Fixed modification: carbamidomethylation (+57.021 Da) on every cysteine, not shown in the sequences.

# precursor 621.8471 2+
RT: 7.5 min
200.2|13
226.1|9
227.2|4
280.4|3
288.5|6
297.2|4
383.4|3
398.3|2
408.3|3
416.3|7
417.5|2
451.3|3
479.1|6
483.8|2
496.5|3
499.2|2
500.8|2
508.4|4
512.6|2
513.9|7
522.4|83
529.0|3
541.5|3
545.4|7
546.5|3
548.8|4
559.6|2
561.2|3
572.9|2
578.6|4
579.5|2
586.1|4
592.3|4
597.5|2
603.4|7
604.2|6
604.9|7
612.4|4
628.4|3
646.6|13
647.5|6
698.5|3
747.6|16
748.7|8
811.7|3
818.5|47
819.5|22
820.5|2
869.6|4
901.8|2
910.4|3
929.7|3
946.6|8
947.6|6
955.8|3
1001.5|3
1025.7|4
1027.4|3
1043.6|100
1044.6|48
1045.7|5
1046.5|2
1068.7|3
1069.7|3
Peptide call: AKPQATTEQLR 0.99
Formula: C52H91N17O18
Calculated monoisotopic mass: 1241.6728 Da
Cleavages seen: 8 of 10
Fragment annotation:
200.2|13 b2
226.1|9 none
227.2|4 none
280.4|3 none
288.5|6 none
297.2|4 b3
383.4|3 none
398.3|2 none
408.3|3 b4-NH3
416.3|7 y3
417.5|2 y3 iso1
451.3|3 none
479.1|6 none
483.8|2 none
496.5|3 b5
499.2|2 none
500.8|2 none
508.4|4 none
512.6|2 none
513.9|7 none
522.4|83 y9++
529.0|3 none
541.5|3 none
545.4|7 y4
546.5|3 y4 iso1
548.8|4 none
559.6|2 none
561.2|3 none
572.9|2 none
578.6|4 none
579.5|2 none
586.1|4 none
592.3|4 none
597.5|2 b6
603.4|7 none
604.2|6 none
604.9|7 none
612.4|4 none
628.4|3 y5-H2O
646.6|13 y5
647.5|6 y5 iso1
698.5|3 b7
747.6|16 y6
748.7|8 y6 iso1
811.7|3 none
818.5|47 y7
819.5|22 y7 iso1
820.5|2 none
869.6|4 none
901.8|2 none
910.4|3 none
929.7|3 none
946.6|8 y8
947.6|6 y8 iso1
955.8|3 none
1001.5|3 none
1025.7|4 y9-H2O
1027.4|3 none
1043.6|100 y9
1044.6|48 y9 iso1
1045.7|5 none
1046.5|2 none
1068.7|3 b10
1069.7|3 none

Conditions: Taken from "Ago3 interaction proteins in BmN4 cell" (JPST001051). Source organism: Bombyx mori. Protein cleavage by trypsin. Acquisition details: instrument LTQ Orbitrap Velos, fragmentation CID. Fragment masses are of low resolution, good to about 0.5 m/z.